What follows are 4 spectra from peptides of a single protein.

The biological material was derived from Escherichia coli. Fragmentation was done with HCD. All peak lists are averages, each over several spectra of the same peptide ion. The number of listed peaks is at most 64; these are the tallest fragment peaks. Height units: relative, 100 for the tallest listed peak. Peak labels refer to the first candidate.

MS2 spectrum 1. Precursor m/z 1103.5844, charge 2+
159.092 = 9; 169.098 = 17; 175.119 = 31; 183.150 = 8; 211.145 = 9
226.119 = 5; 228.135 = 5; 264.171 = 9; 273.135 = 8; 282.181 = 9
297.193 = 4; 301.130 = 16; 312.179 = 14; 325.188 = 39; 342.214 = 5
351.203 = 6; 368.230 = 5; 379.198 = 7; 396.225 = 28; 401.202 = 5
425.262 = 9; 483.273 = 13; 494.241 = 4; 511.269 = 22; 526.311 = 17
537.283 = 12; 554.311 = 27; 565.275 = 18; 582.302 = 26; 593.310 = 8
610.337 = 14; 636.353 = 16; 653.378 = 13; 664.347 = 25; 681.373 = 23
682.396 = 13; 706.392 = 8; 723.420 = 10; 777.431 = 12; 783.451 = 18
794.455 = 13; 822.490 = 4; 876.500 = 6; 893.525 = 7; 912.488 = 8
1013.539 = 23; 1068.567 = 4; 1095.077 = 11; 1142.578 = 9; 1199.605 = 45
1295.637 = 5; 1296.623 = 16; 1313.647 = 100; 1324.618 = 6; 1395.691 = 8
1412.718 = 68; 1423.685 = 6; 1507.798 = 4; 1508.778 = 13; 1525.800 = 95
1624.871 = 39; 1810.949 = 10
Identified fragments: 175.119 [y(1)], 312.179 [y(2)], 425.262 [y(3)], 526.311 [y(4)], 682.396 [y(6)], 783.451 [y(7)], 912.488 [y(8)], 1013.539 [y(9)], 1142.578 [y(10)], 1199.605 [y(11)], 1313.647 [y(12)], 1412.718 [y(13)], 1525.800 [y(14)], 1624.871 [y(15)], 1810.949 [y(16)], 169.098 [b(2)], 282.181 [b(3)], 396.225 [b(4)], 582.302 [b(5)], 681.373 [b(6)], 794.455 [b(7)], 893.525 [b(8)], 1295.637 [y(12)-H2O], 1296.623 [y(12)-NH3], 1395.691 [y(13)-NH3], 1508.778 [y(14)-NH3], 264.171 [b(3)-H2O], 379.198 [b(4)-NH3], 565.275 [b(5)-NH3], 664.347 [b(6)-NH3], 777.431 [b(7)-NH3], 876.500 [b(8)-NH3], 368.230 [a(4)], 554.311 [a(5)], 653.378 [a(6)], 1095.077 [parent-NH3++], 183.150 [internal PL-CO], 211.145 [internal PL], 228.135 [internal LN], 273.135 [internal NW-CO], 301.130 [internal NW], 325.188 [internal PLN], 511.269 [internal PLNW], 610.337 [internal PLNWV], 723.420 [internal PLNWVL], 159.092 [imm. W]
Top hit: APLNWVLVNGETETGVTLHR
How sure: 99%
Other candidates: none

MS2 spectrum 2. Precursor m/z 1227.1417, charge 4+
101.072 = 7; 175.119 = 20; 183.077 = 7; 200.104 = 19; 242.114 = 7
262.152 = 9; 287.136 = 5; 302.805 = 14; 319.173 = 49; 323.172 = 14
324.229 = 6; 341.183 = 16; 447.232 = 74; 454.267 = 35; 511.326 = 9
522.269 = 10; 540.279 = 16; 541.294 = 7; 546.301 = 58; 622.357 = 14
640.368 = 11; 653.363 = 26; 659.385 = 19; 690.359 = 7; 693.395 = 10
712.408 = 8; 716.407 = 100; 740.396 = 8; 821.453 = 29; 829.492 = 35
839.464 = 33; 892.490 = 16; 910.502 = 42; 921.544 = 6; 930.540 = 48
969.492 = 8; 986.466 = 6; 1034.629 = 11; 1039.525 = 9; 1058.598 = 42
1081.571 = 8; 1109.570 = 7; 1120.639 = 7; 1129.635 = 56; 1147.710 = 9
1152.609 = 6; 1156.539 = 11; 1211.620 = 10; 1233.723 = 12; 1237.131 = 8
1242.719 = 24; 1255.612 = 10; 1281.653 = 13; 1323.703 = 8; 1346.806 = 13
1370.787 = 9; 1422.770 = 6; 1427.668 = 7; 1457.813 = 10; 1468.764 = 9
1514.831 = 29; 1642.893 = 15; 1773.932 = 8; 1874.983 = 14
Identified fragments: 175.119 [y(1)], 262.152 [y(2)], 319.173 [y(3)], 447.232 [y(4)], 546.301 [y(5)], 659.385 [y(6)], 716.407 [y(7)], 829.492 [y(8)], 930.540 [y(9)], 1058.598 [y(10)], 1129.635 [y(11)], 1242.719 [y(12)], 1370.787 [y(13)], 1457.813 [y(14)], 1514.831 [y(15)], 1642.893 [y(16)], 1773.932 [y(17)], 1874.983 [y(18)], 1237.131 [y(25)++], 200.104 [b(2)], 540.279 [b(6)], 653.363 [b(7)], 740.396 [b(8)], 839.464 [b(9)], 910.502 [b(10)], 1120.639 [b(12)], 1233.723 [b(13)], 1346.806 [b(14)], 183.077 [b(2)-NH3], 522.269 [b(6)-H2O], 821.453 [b(9)-H2O], 892.490 [b(10)-H2O], 712.408 [a(8)], 242.114 [internal PGS], 287.136 [internal TGQ], 324.229 [internal PLL], 341.183 [internal PGSV], 454.267 [internal PGSVI], 541.294 [internal PGSVIS], 101.072 [imm. Q]
Top hit: AQPGSVISVAPLLIAC[Carbamidomethyl]GDGALEIVTGQAGDGITMQGSQLAQTLGLVQGSR
How sure: 99%
Other candidates: none

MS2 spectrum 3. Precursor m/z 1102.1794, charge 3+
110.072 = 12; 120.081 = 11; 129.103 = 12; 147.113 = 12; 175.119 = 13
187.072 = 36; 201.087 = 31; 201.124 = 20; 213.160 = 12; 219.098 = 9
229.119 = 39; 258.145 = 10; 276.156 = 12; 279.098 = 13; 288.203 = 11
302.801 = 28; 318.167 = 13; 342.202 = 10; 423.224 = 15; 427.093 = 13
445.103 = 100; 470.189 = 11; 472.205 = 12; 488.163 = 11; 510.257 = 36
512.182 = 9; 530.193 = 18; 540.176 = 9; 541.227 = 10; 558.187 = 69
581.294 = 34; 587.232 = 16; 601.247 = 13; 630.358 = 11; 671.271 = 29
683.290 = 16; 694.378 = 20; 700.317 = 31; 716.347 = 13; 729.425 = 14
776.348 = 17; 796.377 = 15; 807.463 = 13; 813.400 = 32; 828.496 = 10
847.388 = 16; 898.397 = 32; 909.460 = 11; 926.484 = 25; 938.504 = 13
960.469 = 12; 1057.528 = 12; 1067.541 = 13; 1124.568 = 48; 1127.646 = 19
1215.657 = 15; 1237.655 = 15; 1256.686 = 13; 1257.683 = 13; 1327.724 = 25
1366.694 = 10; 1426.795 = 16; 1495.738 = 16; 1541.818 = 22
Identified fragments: 147.113 [y(1)], 276.156 [y(2)], 423.224 [y(3)], 510.257 [y(4)], 581.294 [y(5)], 694.378 [y(6)], 807.463 [y(7)], 938.504 [y(8)], 1067.541 [y(9)], 1124.568 [y(10)], 1237.655 [y(11)], 1366.694 [y(12)], 1495.738 [y(13)], 445.103 [b(4)], 558.187 [b(5)], 671.271 [b(6)], 898.397 [b(8)], 129.103 [y(1)-H2O], 258.145 [y(2)-H2O], 427.093 [b(4)-H2O], 540.176 [b(5)-H2O], 530.193 [a(5)], 187.072 [internal GE], 201.087 [internal EA], 201.124 [internal SI], 470.189 [internal PENE], 541.227 [internal PENEA], 120.081 [imm. F]
Top hit: C[Pyro-carbamidomethyl]DGEIINIGNPENEASIEELGEMLLASFEK
How sure: 99%
Other candidates: none

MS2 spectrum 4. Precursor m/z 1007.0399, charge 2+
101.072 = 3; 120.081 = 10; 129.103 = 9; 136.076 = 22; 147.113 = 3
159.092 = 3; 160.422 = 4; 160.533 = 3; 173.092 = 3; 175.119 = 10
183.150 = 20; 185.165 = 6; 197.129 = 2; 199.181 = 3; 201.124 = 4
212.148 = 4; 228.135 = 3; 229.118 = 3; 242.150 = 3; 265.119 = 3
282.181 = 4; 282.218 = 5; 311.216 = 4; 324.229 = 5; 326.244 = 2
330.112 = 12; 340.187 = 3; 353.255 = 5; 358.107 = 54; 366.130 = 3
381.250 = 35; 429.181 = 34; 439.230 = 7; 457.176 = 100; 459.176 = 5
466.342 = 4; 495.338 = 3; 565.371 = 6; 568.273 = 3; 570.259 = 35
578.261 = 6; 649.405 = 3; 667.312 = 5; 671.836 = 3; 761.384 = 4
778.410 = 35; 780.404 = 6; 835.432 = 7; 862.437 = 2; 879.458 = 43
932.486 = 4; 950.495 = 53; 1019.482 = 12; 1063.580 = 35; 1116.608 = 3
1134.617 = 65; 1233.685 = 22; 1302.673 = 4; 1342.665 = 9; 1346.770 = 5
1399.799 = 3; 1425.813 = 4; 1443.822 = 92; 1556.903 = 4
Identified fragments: 175.119 [y(1)], 439.230 [y(3)], 568.273 [y(4)], 778.410 [y(6)], 1233.685 [y(11)], 1346.770 [y(12)], 1443.822 [y(13)], 1556.903 [y(14)], 358.107 [b(3)], 457.176 [b(4)], 570.259 [b(5)], 667.312 [b(6)], 879.458 [b(8)], 950.495 [b(9)], 1063.580 [b(10)], 1134.617 [b(11)], 761.384 [y(6)-NH3], 862.437 [y(7)-NH3], 1425.813 [y(13)-H2O], 932.486 [b(9)-H2O], 1116.608 [b(11)-H2O], 330.112 [a(3)], 429.181 [a(4)], 173.092 [internal AT], 265.119 [internal YT], 324.229 [internal LPL], 340.187 [internal PIE], 381.250 [internal PLVA], 565.371 [internal PLVAIA], 136.076 [imm. Y]
Top hit: C[Pyro-carbamidomethyl]DVVLPLVAIATPIEYTR
How sure: 99%
Other candidates: none

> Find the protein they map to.
Bifunctional polymyxin resistance protein ArnA (arnA, P77398).

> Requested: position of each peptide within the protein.
APLNWVLVNGETETGVTLHR (115-134), AQPGSVISVAPLLIACGDGALEIVTGQAGDGITMQGSQLAQTLGLVQGSR (254-303), CDVVLPLVAIATPIEYTR (383-400), CDGEIINIGNPENEASIEELGEMLLASFEK (558-587).

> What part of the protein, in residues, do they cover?
Coverage by residue: 118 of 660 (18%).